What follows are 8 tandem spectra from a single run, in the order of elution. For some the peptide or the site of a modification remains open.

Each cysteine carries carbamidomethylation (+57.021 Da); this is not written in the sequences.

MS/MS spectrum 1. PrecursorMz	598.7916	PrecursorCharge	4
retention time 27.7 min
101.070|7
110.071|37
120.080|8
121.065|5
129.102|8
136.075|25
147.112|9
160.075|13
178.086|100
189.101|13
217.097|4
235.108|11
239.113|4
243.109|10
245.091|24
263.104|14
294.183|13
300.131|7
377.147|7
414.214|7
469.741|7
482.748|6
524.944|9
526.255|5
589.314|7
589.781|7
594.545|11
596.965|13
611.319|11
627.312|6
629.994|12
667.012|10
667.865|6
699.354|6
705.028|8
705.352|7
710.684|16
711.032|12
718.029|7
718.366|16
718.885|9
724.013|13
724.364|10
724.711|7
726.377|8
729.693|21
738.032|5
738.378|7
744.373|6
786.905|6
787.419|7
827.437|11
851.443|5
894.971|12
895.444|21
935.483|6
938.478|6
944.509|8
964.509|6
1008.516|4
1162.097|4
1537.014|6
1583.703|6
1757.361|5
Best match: [Acetyl]-YGNQVSEHTLGTVHTHSAHFK 99%
Modified residues: acetylation on the N-terminus; Mass error: +0.7 ppm; Backbone bonds with an ion: 16 of 20
Identified fragments:
147.112	y1
294.183	y2
589.314	y5
726.377	y6
827.437	y7
414.214	y7(2+)
482.748	y8(2+)
611.319	y11(2+)
667.865	y12(2+)
718.366	y13(2+)
786.905	y14(2+)
524.944	y14(3+)
851.443	y15(2+)
596.965	y16(3+)
629.994	y17(3+)
1008.516	y18(2+)
710.684	y19(3+)
729.693	y20(3+)
263.104	b2
377.147	b3
129.102	y1-18
935.483	y17-18(2+)
245.091	b2-18
178.086	a1
235.108	a2
594.545	precursor-17(4+)
243.109	int NQ
300.131	int GNQ
101.070	Q immonium
110.071	H immonium
120.080	F immonium
136.075	Y immonium

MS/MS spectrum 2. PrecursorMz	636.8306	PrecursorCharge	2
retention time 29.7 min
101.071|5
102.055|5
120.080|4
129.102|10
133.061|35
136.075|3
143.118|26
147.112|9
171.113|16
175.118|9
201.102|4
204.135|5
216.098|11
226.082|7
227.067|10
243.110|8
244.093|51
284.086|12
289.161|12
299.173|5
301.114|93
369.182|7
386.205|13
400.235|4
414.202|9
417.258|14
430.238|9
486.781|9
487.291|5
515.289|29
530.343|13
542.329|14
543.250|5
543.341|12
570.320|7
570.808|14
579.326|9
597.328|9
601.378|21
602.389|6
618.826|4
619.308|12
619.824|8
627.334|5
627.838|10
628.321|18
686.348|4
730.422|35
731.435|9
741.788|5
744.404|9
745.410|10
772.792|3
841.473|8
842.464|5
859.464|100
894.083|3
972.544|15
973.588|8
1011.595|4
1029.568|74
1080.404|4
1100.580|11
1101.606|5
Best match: N[Deamidated]QGIEEALKNR 75%; or NQ[Deamidated]GIEEALKNR 20%
Positional isomers that this scan does not fully resolve.
Identified fragments under the best match:
175.118	y1
289.161	y2
417.258	y3
530.343	y4
601.378	y5
730.422	y6
859.464	y7
430.238	y7(2+)
972.544	y8
486.781	y8(2+)
1029.568	y9
515.289	y9(2+)
579.326	y10(2+)
244.093	b2
301.114	b3
414.202	b4
543.250	b5
400.235	y3-17
570.320	y10-18(2+)
570.808	y10-17(2+)
226.082	b2-18
227.067	b2-17
284.086	b3-17
216.098	a2
386.205	a4
627.838	precursor-18(2+)
628.321	precursor-17(2+)
143.118	int GI-28
171.113	int GI
299.173	int QGI
101.071	Q immonium
102.055	E immonium

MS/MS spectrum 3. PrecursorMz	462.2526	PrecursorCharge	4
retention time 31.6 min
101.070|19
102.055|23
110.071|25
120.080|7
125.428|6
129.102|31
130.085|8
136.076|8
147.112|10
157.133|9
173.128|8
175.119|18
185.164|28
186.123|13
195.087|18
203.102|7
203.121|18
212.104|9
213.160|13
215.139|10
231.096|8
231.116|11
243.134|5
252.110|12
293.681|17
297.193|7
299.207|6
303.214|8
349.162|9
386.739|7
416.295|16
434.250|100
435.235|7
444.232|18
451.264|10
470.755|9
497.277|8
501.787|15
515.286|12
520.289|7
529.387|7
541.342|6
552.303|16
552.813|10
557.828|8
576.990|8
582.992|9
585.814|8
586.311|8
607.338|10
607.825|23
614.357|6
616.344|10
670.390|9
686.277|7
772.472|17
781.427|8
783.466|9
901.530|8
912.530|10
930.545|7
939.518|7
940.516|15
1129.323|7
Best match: VGKETVQ[Deamidated]TTEDQILKR 60%; or VGKETVQTTEDQILKR selected as M+1 40%
Deamidation and a 13C precursor both add about 1 Da.
Identified fragments under the best match:
175.119	y1
303.214	y2
416.295	y3
529.387	y4
772.472	y6
386.739	y6(2+)
901.530	y7
451.264	y7(2+)
501.787	y8(2+)
552.303	y9(2+)
781.427	y13(2+)
582.992	y15(3+)
515.286	b5
614.357	b6
607.825	y10-18(2+)
497.277	b5-18
129.102	a2
101.070	Q immonium
102.055	E immonium

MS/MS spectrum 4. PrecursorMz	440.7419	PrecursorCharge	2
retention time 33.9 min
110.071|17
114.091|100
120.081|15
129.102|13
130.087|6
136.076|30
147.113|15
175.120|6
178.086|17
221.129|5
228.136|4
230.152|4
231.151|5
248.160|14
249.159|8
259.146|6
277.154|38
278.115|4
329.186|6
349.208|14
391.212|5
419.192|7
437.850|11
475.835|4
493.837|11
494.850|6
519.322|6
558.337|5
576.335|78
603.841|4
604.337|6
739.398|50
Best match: [Acetyl]-VYGGLTTK 99%
Modified residues: acetylation on the N-terminus; Mass error: -1.1 ppm; Backbone bonds with an ion: 6 of 7
Identified fragments:
147.113	y1
248.160	y2
349.208	y3
576.335	y6
739.398	y7
419.192	b4
129.102	y1-18
130.087	y1-17
230.152	y2-18
114.091	a1
277.154	a2
228.136	int GGL
278.115	int YGG
136.076	Y immonium

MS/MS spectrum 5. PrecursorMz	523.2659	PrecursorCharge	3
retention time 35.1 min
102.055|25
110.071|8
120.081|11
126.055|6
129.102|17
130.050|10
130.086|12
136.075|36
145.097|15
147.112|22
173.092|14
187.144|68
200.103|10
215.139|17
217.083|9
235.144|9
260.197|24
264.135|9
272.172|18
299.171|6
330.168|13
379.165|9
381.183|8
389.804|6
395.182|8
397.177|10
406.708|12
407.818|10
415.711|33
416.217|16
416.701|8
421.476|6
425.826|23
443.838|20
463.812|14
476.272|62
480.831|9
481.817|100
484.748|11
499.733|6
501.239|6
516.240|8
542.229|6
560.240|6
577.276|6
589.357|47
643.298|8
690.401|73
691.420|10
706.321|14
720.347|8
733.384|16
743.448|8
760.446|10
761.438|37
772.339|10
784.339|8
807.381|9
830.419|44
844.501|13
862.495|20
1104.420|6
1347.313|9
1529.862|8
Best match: [Acetyl]-QKDYETATLSEIK 90%; or QK[Acetyl]DYETATLSEIK 5%
Positional isomers that this scan does not fully resolve.
Modified residues: acetylation on the N-terminus; Mass error: -1.2 ppm; Backbone bonds with an ion: 8 of 12
Identified fragments under the best match:
147.112	y1
260.197	y2
476.272	y4
589.357	y5
690.401	y6
761.438	y7
862.495	y8
299.171	b2
129.102	y1-18
130.086	y1-17
397.177	b3-17
560.240	b4-17
330.168	int LSE
102.055	E immonium
136.075	Y immonium

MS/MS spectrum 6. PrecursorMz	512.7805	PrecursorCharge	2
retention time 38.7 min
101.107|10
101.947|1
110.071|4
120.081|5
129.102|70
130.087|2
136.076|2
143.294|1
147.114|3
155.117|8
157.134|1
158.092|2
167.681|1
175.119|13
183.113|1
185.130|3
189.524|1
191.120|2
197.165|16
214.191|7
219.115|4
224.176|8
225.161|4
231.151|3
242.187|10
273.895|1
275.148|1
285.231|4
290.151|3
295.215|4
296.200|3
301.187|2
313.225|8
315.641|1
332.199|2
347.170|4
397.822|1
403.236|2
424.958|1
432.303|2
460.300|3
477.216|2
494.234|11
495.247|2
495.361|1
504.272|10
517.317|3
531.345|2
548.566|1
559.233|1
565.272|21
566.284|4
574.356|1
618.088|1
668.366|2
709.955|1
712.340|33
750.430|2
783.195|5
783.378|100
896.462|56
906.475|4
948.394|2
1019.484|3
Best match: KLAFAFGDR 99%
Modified residues: none; Mass error: -3.6 ppm; Backbone bonds with an ion: 8 of 8
Identified fragments:
175.119	y1
290.151	y2
347.170	y3
494.234	y4
565.272	y5
712.340	y6
783.378	y7
896.462	y8
242.187	b2
313.225	b3
158.092	y1-17
477.216	y4-17
224.176	b2-18
225.161	b2-17
295.215	b3-18
296.200	b3-17
101.107	a1
214.191	a2
285.231	a3
504.272	precursor-17(2+)
157.134	int LA-28
185.130	int LA
191.120	int AF-28
219.115	int AF
332.199	int LAF
403.236	int LAFA
120.081	F immonium

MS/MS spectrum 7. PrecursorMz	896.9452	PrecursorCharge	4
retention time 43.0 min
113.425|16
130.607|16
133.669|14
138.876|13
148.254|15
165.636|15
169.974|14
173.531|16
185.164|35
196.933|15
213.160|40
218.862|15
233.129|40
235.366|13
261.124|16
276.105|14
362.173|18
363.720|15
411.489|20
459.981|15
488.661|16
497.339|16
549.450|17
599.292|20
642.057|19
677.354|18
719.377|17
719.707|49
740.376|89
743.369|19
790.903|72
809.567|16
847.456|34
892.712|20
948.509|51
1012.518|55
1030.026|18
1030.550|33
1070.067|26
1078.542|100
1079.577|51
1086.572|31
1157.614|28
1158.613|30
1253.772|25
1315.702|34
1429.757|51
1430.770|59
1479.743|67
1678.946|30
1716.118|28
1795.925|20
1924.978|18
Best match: IVQTYHVNMAGTNPYTTITPQEIN[Deamidated]GKWDHVR 60%
Identified fragments:
1012.518	y8
1479.743	y12
740.376	y12(2+)
790.903	y13(2+)
847.456	y14(2+)
948.509	y16(2+)
1030.026	y17(2+)
1078.542	y18(2+)
719.377	y18(3+)
213.160	b2
599.292	b11-17(2+)
185.164	a2
892.712	precursor-17(4+)
362.173	int PYT
677.354	int PYTTIT

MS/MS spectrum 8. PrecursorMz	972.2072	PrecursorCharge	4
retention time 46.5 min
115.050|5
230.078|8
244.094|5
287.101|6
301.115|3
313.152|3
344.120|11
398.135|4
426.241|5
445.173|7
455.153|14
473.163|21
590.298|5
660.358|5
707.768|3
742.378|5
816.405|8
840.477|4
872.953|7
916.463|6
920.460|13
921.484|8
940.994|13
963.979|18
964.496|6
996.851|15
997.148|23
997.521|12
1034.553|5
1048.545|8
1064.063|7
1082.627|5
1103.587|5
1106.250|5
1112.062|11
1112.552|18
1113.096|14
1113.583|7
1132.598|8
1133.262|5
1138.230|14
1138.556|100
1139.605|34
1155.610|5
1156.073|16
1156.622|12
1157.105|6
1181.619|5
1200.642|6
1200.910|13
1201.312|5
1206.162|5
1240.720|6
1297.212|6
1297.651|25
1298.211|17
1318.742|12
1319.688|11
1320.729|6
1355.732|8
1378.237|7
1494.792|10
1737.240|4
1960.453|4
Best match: GGDGGEPSQLPHCPSVSPSAQ[Deamidated]PWTHPGQSQLFADLSR 45%; or GGDGGEPSQLPHCPSVSPSAQPWTHPGQSQLFADLSR selected as M+1 30%; or GGDGGEPSQLPHCPSVSPSAQPWTHPGQ[Deamidated]SQLFADLSR 10%; or GGDGGEPSQLPHCPSVSPSAQPWTHPGQSQ[Deamidated]LFADLSR 5%
Identified fragments under the best match:
920.460	y16(2+)
1112.552	y20(2+)
1156.073	y21(2+)
1297.651	y24(2+)
1138.556	y31(3+)
115.050	b2
230.078	b3
287.101	b4
344.120	b5
473.163	b6
455.153	b6-18
445.173	a6
244.094	int GGE
313.152	int PSQ

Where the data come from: The sample derives from Homo sapiens. Digestion was done with trypsin. The fragmentation method was HCD.